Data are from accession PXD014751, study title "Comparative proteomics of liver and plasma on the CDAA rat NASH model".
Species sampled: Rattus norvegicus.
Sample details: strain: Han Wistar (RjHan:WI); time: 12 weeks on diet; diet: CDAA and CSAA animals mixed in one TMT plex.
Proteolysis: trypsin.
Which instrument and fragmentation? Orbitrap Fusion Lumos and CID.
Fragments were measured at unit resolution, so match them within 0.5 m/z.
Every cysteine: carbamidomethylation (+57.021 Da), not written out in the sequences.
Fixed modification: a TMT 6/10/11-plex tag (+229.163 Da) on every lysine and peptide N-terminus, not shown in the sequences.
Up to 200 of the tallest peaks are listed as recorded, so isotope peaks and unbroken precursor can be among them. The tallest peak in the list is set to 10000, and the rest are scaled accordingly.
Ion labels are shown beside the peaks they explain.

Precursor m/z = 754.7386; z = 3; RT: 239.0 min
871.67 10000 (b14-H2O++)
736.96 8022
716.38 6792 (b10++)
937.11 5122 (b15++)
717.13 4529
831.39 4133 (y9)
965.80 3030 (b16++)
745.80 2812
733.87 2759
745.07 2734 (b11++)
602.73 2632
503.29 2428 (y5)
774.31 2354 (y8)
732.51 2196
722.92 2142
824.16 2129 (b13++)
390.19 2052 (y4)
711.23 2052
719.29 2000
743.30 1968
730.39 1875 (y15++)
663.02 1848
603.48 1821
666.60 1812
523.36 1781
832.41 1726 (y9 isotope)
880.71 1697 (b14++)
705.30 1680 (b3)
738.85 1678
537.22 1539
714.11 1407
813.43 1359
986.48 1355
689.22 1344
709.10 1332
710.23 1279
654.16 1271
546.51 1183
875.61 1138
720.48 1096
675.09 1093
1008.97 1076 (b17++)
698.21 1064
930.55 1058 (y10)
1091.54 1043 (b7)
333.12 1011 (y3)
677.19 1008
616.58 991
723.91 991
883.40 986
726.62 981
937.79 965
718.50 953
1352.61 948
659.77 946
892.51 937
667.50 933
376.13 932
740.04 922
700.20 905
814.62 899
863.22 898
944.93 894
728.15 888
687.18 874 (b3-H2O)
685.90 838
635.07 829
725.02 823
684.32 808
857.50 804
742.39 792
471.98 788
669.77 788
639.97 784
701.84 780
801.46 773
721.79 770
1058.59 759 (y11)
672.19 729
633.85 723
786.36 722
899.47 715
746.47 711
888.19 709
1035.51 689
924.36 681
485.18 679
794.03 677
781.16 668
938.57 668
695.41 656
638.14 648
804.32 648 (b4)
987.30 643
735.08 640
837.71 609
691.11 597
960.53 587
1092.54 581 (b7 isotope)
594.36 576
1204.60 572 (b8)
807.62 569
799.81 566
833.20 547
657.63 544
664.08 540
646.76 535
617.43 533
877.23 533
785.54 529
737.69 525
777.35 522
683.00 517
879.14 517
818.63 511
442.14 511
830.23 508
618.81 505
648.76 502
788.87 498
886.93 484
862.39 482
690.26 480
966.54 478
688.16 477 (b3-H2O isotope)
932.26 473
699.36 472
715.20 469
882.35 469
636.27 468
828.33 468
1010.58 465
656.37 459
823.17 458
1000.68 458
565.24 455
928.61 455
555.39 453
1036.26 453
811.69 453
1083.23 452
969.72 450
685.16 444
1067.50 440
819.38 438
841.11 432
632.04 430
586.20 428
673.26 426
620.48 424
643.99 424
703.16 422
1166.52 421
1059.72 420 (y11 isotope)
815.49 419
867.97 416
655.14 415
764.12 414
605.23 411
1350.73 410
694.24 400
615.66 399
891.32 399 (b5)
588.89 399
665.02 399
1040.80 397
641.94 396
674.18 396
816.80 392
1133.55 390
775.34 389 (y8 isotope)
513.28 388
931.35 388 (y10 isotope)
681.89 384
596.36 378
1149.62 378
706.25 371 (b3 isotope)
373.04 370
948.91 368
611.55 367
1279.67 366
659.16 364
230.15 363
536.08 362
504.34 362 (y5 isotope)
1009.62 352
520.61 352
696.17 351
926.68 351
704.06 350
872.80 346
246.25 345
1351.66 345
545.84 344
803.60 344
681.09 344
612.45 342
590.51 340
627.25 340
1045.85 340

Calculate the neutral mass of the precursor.
It comes to 2261.194 Da, via (m/z − 1.00728) × 3.

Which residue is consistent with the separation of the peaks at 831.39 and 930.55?
Gap: 99.16 | Match: valine (V) | Residue mass: 99.07

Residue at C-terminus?
Arginine, R.

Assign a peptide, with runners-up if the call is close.
WECVSSILQVGGTIIGSAR
Reliability: 99%
Lower-ranked matches: none

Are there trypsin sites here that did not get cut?
Missed cleavages: none.

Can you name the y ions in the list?
y3, y4, y5, y8, y9, y10, y11 and y15.